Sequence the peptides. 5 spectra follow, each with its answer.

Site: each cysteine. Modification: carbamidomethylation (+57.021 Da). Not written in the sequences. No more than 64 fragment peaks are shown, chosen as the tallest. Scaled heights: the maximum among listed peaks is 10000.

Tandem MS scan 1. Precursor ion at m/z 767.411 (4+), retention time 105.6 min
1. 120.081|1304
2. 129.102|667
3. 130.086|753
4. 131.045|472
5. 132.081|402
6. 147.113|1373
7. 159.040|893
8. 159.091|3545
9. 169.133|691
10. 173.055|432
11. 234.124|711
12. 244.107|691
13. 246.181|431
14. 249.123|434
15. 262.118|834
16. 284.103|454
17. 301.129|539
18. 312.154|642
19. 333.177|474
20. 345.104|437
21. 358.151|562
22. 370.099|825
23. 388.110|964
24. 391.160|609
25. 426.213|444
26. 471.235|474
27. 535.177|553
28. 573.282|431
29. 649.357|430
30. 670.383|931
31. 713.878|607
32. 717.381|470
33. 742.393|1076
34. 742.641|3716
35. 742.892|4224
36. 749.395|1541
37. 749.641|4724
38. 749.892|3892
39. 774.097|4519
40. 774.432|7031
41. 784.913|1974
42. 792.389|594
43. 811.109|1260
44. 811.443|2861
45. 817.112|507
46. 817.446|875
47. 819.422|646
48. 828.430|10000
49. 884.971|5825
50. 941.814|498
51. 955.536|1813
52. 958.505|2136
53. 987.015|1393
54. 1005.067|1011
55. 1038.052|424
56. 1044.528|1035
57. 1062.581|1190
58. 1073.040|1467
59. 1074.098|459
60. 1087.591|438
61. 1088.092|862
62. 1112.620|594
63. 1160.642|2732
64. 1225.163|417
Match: IGWNFEPVDVPIALVRRPSQCSEGLVK
Certainty: 90%
Theoretical neutral mass: 3065.6121 Da; Bonds covered: 10 of 26
Fragment assignments:
1. 120.081|1304 "immonium F"
2. 129.102|667 "y1-H2O+"
3. 130.086|753 "y1-NH3+"
4. 131.045|472 "?"
5. 132.081|402 "?"
6. 147.113|1373 "y1+"
7. 159.040|893 "?"
8. 159.091|3545 "immonium W"
9. 169.133|691 "?"
10. 173.055|432 "?"
11. 234.124|711 "?"
12. 244.107|691 "?"
13. 246.181|431 "y2+"
14. 249.123|434 "?"
15. 262.118|834 "?"
16. 284.103|454 "?"
17. 301.129|539 "?"
18. 312.154|642 "int PVD"
19. 333.177|474 "?"
20. 345.104|437 "?"
21. 358.151|562 "int GWN"
22. 370.099|825 "?"
23. 388.110|964 "?"
24. 391.160|609 "int NFE"
25. 426.213|444 "?"
26. 471.235|474 "b4+"
27. 535.177|553 "?"
28. 573.282|431 "?"
29. 649.357|430 "?"
30. 670.383|931 "y18+++"
31. 713.878|607 "?"
32. 717.381|470 "?"
33. 742.393|1076 "?"
34. 742.641|3716 "?"
35. 742.892|4224 "?"
36. 749.395|1541 "y13-H2O++"
37. 749.641|4724 "?"
38. 749.892|3892 "y13-NH3++"
39. 774.097|4519 "y21+++"
40. 774.432|7031 "y21+++ isotope"
41. 784.913|1974 "?"
42. 792.389|594 "y7+"
43. 811.109|1260 "?"
44. 811.443|2861 "?"
45. 817.112|507 "y22+++"
46. 817.446|875 "y22+++ isotope"
47. 819.422|646 "?"
48. 828.430|10000 "?"
49. 884.971|5825 "?"
50. 941.814|498 "?"
51. 955.536|1813 "y17++"
52. 958.505|2136 "?"
53. 987.015|1393 "?"
54. 1005.067|1011 "y18++"
55. 1038.052|424 "?"
56. 1044.528|1035 "?"
57. 1062.581|1190 "y19++"
58. 1073.040|1467 "?"
59. 1074.098|459 "b19++"
60. 1087.591|438 "?"
61. 1088.092|862 "?"
62. 1112.620|594 "?"
63. 1160.642|2732 "y21++"
64. 1225.163|417 "y22++"

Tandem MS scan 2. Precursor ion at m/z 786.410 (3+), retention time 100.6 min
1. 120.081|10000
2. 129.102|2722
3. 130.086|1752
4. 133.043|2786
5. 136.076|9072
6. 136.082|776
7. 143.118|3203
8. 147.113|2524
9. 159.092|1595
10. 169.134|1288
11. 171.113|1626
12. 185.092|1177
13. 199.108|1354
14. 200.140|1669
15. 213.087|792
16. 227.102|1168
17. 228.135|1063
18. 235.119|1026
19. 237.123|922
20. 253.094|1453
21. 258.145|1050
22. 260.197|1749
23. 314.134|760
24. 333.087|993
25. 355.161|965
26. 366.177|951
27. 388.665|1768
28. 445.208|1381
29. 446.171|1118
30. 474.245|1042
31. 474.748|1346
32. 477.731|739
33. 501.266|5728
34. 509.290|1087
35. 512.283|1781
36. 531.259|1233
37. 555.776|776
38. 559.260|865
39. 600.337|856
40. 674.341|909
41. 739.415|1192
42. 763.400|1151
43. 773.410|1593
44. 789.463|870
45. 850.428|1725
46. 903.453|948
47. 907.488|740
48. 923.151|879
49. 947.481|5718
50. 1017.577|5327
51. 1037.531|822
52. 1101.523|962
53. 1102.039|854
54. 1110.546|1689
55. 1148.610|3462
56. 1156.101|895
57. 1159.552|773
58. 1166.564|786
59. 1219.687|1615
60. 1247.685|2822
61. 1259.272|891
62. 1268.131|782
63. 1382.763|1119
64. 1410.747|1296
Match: TYARILALDMVYPSYVPEGAK
Certainty: 99%
Theoretical neutral mass: 2356.2137 Da; Bonds covered: 10 of 20
Fragment assignments:
1. 120.081|10000 "?"
2. 129.102|2722 "y1-H2O+"
3. 130.086|1752 "y1-NH3+"
4. 133.043|2786 "?"
5. 136.076|9072 "immonium Y"
6. 136.082|776 "?"
7. 143.118|3203 "?"
8. 147.113|2524 "y1+"
9. 159.092|1595 "?"
10. 169.134|1288 "?"
11. 171.113|1626 "?"
12. 185.092|1177 "int PS"
13. 199.108|1354 "int PE-CO"
14. 200.140|1669 "y2-H2O+"
15. 213.087|792 "?"
16. 227.102|1168 "int PE"
17. 228.135|1063 "?"
18. 235.119|1026 "?"
19. 237.123|922 "a2+"
20. 253.094|1453 "?"
21. 258.145|1050 "y3-NH3+"
22. 260.197|1749 "?"
23. 314.134|760 "?"
24. 333.087|993 "?"
25. 355.161|965 "int PEGA"
26. 366.177|951 "?"
27. 388.665|1768 "?"
28. 445.208|1381 "?"
29. 446.171|1118 "?"
30. 474.245|1042 "y9++"
31. 474.748|1346 "?"
32. 477.731|739 "?"
33. 501.266|5728 "y5+"
34. 509.290|1087 "b9++"
35. 512.283|1781 "?"
36. 531.259|1233 "?"
37. 555.776|776 "y10++"
38. 559.260|865 "?"
39. 600.337|856 "y6+"
40. 674.341|909 "?"
41. 739.415|1192 "?"
42. 763.400|1151 "y7+"
43. 773.410|1593 "?"
44. 789.463|870 "b7+"
45. 850.428|1725 "y8+"
46. 903.453|948 "?"
47. 907.488|740 "?"
48. 923.151|879 "?"
49. 947.481|5718 "y9+"
50. 1017.577|5327 "b9+"
51. 1037.531|822 "?"
52. 1101.523|962 "?"
53. 1102.039|854 "?"
54. 1110.546|1689 "y10+"
55. 1148.610|3462 "b10+"
56. 1156.101|895 "?"
57. 1159.552|773 "?"
58. 1166.564|786 "?"
59. 1219.687|1615 "a11+"
60. 1247.685|2822 "b11+"
61. 1259.272|891 "?"
62. 1268.131|782 "?"
63. 1382.763|1119 "?"
64. 1410.747|1296 "b12+"

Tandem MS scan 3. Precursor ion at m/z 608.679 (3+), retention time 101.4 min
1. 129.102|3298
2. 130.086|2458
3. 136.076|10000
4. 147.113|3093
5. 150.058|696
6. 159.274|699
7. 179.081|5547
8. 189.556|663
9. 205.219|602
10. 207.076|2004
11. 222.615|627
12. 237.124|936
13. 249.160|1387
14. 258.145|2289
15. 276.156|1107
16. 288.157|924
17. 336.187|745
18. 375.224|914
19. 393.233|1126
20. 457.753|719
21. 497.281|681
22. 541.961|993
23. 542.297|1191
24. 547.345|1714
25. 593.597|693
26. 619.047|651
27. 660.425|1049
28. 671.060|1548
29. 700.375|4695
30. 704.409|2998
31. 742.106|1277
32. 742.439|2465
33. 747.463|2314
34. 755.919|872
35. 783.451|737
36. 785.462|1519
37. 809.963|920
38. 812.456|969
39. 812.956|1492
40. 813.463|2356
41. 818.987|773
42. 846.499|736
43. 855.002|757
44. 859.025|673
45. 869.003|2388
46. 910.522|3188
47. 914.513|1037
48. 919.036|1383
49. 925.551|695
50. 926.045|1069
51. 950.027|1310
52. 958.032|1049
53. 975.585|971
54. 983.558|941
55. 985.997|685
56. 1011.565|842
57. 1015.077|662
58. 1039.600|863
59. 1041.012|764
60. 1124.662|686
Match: TGSRLGQLTYSISSLLK
Certainty: 90%
Theoretical neutral mass: 1823.0153 Da; Bonds covered: 7 of 16
Fragment assignments:
1. 129.102|3298 "y1-H2O+"
2. 130.086|2458 "y1-NH3+"
3. 136.076|10000 "immonium Y"
4. 147.113|3093 "y1+"
5. 150.058|696 "?"
6. 159.274|699 "?"
7. 179.081|5547 "?"
8. 189.556|663 "?"
9. 205.219|602 "?"
10. 207.076|2004 "?"
11. 222.615|627 "?"
12. 237.124|936 "?"
13. 249.160|1387 "?"
14. 258.145|2289 "?"
15. 276.156|1107 "?"
16. 288.157|924 "int SIS"
17. 336.187|745 "?"
18. 375.224|914 "?"
19. 393.233|1126 "?"
20. 457.753|719 "b9++"
21. 497.281|681 "b5-H2O+"
22. 541.961|993 "?"
23. 542.297|1191 "?"
24. 547.345|1714 "y5+"
25. 593.597|693 "?"
26. 619.047|651 "?"
27. 660.425|1049 "y6+"
28. 671.060|1548 "?"
29. 700.375|4695 "b7+"
30. 704.409|2998 "?"
31. 742.106|1277 "?"
32. 742.439|2465 "?"
33. 747.463|2314 "y7+"
34. 755.919|872 "?"
35. 783.451|737 "?"
36. 785.462|1519 "a8+"
37. 809.963|920 "?"
38. 812.456|969 "?"
39. 812.956|1492 "?"
40. 813.463|2356 "b8+"
41. 818.987|773 "?"
42. 846.499|736 "?"
43. 855.002|757 "?"
44. 859.025|673 "?"
45. 869.003|2388 "?"
46. 910.522|3188 "y8+"
47. 914.513|1037 "b9+"
48. 919.036|1383 "?"
49. 925.551|695 "?"
50. 926.045|1069 "?"
51. 950.027|1310 "?"
52. 958.032|1049 "?"
53. 975.585|971 "?"
54. 983.558|941 "?"
55. 985.997|685 "?"
56. 1011.565|842 "y9+"
57. 1015.077|662 "?"
58. 1039.600|863 "?"
59. 1041.012|764 "?"
60. 1124.662|686 "y10+"

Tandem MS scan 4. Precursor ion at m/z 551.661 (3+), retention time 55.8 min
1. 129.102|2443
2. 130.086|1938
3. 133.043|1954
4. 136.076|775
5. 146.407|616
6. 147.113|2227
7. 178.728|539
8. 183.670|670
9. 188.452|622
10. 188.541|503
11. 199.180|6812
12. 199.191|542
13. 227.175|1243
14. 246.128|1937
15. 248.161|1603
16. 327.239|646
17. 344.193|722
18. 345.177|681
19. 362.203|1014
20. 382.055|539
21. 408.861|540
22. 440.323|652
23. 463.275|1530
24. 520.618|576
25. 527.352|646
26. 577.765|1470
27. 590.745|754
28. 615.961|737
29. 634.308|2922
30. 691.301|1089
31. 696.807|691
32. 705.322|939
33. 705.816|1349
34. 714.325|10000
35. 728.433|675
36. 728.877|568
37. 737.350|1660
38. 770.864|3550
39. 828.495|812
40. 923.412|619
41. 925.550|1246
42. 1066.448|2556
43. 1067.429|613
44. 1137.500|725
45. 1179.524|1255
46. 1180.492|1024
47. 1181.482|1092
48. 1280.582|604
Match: KVVISSNPNQNVILK
Certainty: 90%
Theoretical neutral mass: 1651.9621 Da; Bonds covered: 6 of 14
Fragment assignments:
1. 129.102|2443 "y1-H2O+"
2. 130.086|1938 "y1-NH3+"
3. 133.043|1954 "?"
4. 136.076|775 "?"
5. 146.407|616 "?"
6. 147.113|2227 "y1+"
7. 178.728|539 "?"
8. 183.670|670 "?"
9. 188.452|622 "?"
10. 188.541|503 "?"
11. 199.180|6812 "?"
12. 199.191|542 "?"
13. 227.175|1243 "?"
14. 246.128|1937 "?"
15. 248.161|1603 "?"
16. 327.239|646 "b3+"
17. 344.193|722 "?"
18. 345.177|681 "?"
19. 362.203|1014 "?"
20. 382.055|539 "?"
21. 408.861|540 "?"
22. 440.323|652 "b4+"
23. 463.275|1530 "y8++"
24. 520.618|576 "?"
25. 527.352|646 "b5+"
26. 577.765|1470 "?"
27. 590.745|754 "?"
28. 615.961|737 "?"
29. 634.308|2922 "?"
30. 691.301|1089 "?"
31. 696.807|691 "?"
32. 705.322|939 "?"
33. 705.816|1349 "?"
34. 714.325|10000 "?"
35. 728.433|675 "b7+"
36. 728.877|568 "?"
37. 737.350|1660 "?"
38. 770.864|3550 "?"
39. 828.495|812 "y7+"
40. 923.412|619 "?"
41. 925.550|1246 "y8+"
42. 1066.448|2556 "?"
43. 1067.429|613 "?"
44. 1137.500|725 "?"
45. 1179.524|1255 "?"
46. 1180.492|1024 "?"
47. 1181.482|1092 "?"
48. 1280.582|604 "?"

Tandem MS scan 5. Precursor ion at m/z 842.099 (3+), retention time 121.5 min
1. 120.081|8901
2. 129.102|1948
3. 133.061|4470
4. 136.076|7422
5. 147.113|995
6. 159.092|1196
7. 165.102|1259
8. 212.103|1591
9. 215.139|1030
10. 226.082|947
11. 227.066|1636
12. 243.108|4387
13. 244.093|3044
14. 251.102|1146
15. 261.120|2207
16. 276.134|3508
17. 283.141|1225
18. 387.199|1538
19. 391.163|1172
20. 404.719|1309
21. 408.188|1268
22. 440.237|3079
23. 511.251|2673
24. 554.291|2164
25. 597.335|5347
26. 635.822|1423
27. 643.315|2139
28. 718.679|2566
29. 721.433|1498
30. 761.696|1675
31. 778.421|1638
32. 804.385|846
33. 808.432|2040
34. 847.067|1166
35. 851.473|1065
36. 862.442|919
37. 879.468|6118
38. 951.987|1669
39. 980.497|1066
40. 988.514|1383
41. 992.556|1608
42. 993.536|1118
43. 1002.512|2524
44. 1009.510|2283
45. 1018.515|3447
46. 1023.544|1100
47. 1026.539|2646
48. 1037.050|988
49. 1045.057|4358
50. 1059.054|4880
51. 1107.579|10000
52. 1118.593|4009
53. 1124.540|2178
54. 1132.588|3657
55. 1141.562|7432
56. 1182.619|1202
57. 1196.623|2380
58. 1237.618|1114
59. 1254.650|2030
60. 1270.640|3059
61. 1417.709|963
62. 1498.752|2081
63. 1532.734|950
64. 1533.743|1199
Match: TERPIPNALDYIDFTRTLFQN
Certainty: 98%
Theoretical neutral mass: 2523.2758 Da; Bonds covered: 15 of 20
Fragment assignments:
1. 120.081|8901 "immonium F"
2. 129.102|1948 "?"
3. 133.061|4470 "y1+"
4. 136.076|7422 "immonium Y"
5. 147.113|995 "?"
6. 159.092|1196 "?"
7. 165.102|1259 "?"
8. 212.103|1591 "int PN"
9. 215.139|1030 "int TL"
10. 226.082|947 "?"
11. 227.066|1636 "?"
12. 243.108|4387 "y2-H2O+"
13. 244.093|3044 "y2-NH3+"
14. 251.102|1146 "?"
15. 261.120|2207 "y2+"
16. 276.134|3508 "int FQ"
17. 283.141|1225 "int PNA"
18. 387.199|1538 "b3+"
19. 391.163|1172 "y3-NH3+"
20. 404.719|1309 "b7++"
21. 408.188|1268 "y3+"
22. 440.237|3079 "b8++"
23. 511.251|2673 "int PNALD"
24. 554.291|2164 "b10++"
25. 597.335|5347 "b5+"
26. 635.822|1423 "b11++"
27. 643.315|2139 "?"
28. 718.679|2566 "?"
29. 721.433|1498 "?"
30. 761.696|1675 "?"
31. 778.421|1638 "y6+"
32. 804.385|846 "?"
33. 808.432|2040 "b7+"
34. 847.067|1166 "?"
35. 851.473|1065 "a8+"
36. 862.442|919 "b8-NH3+"
37. 879.468|6118 "b8+"
38. 951.987|1669 "b16++"
39. 980.497|1066 "?"
40. 988.514|1383 "?"
41. 992.556|1608 "b9+"
42. 993.536|1118 "?"
43. 1002.512|2524 "b17++"
44. 1009.510|2283 "y8-NH3+"
45. 1018.515|3447 "?"
46. 1023.544|1100 "?"
47. 1026.539|2646 "y8+"
48. 1037.050|988 "?"
49. 1045.057|4358 "?"
50. 1059.054|4880 "b18++"
51. 1107.579|10000 "b10+"
52. 1118.593|4009 "?"
53. 1124.540|2178 "y9-NH3+"
54. 1132.588|3657 "b19++"
55. 1141.562|7432 "y9+"
56. 1182.619|1202 "?"
57. 1196.623|2380 "b20++"
58. 1237.618|1114 "y10-NH3+"
59. 1254.650|2030 "y10+"
60. 1270.640|3059 "b11+"
61. 1417.709|963 "y11+"
62. 1498.752|2081 "b13+"
63. 1532.734|950 "y12+"
64. 1533.743|1199 "y12+ isotope"

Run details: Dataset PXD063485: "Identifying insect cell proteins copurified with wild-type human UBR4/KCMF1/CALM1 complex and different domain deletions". Source organism: Trichoplusia ni. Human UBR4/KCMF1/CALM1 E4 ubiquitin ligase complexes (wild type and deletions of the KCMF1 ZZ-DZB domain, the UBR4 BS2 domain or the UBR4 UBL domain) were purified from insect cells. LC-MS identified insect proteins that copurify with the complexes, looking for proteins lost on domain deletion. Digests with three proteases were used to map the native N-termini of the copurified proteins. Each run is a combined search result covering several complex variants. Conditions of this sample: strain: High Five cells; material: purified recombinant human UBR4/KCMF1/CALM1 complex with copurified insect proteins; extract: HisTrap affinity and size-exclusion purification. Proteins were cut into peptides with trypsin. The fragmentation method was HCD, and the measurements were made on Orbitrap Exploris 480.